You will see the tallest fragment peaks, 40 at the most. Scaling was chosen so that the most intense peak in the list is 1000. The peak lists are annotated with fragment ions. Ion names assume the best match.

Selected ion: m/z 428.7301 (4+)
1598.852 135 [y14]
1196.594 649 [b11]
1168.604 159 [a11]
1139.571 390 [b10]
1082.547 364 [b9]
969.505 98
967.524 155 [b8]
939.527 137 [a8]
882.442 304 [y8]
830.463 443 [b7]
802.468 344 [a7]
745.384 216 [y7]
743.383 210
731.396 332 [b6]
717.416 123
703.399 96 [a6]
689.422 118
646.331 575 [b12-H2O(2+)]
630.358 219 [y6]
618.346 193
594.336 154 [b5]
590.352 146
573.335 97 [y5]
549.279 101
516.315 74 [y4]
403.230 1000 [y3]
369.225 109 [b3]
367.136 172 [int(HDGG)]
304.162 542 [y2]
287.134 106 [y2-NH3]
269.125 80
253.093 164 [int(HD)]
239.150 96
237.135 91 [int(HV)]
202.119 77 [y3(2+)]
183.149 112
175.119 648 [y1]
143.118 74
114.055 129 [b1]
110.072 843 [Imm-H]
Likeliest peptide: [Acetyl]-AVRPQHVHDGGIVER 99%
Modified residues: acetylation on the N-terminus
Formula: C73H118N26O22
Precursor mass error: -0.1 ppm
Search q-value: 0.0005

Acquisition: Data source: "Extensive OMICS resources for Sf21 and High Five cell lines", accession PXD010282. Species listed for the study: Spodoptera frugiperda and Trichoplusia ni. Experimental condition: strain: Sf21; material: cells; extract: tryptic peptides, high pH reversed-phase prefractionated; method: MaxQuant Andromeda peak list, HCD FTMS. Digestion enzyme: trypsin. Multiply charged fragments may be listed at their singly charged m/z, since the data were charge-deconvoluted.